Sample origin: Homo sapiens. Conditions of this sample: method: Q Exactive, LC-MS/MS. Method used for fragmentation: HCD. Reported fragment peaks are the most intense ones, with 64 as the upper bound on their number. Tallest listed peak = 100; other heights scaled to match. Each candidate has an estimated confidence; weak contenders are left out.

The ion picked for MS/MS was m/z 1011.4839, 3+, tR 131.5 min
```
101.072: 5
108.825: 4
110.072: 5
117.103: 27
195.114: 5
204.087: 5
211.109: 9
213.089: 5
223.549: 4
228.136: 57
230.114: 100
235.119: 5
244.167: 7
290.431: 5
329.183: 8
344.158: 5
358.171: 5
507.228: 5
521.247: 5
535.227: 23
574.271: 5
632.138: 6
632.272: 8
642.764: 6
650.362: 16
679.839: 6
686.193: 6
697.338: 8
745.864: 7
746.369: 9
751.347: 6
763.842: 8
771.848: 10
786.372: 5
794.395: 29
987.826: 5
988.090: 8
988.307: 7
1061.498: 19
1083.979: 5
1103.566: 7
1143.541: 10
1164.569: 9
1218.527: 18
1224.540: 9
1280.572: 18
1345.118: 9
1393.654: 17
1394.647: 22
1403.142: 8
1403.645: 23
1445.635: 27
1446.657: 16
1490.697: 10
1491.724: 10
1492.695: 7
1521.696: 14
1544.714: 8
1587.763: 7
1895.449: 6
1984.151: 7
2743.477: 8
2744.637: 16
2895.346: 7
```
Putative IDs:
  VQTQQYYPHGENPPPPGFIMHGNVNPN	90%
Calculated mass: 3031.4035 Da; Precursor error: +8.7 ppm; Intensity explained: 59%; Source protein: Protein transport protein Sec31A (SEC31A, O94979); Residues: 826-852; Precursor neutral mass: 3031.430 Da
Explained peaks: y2 230.11, b2 228.14, y15++ 794.40, b12 1445.64, internal PHGEN 535.23, y25++ isotope 1403.65, y25-NH3++ 1394.65, y20++ 1061.50, y13 1393.65, y14 1490.70, b13++ 771.85, y22++ 1224.54, y14++ isotope 746.37, b24++ 1345.12, b2-NH3 211.11, b3 329.18, y25++ 1403.14, y13++ 697.34, y15 1587.76, y14++ 745.86, y7 751.35, Imm-Q 101.07, internal PH 235.12, internal QTQ 358.17, y2-NH3 213.09, internal PP 195.11, Imm-H 110.07, y3 344.16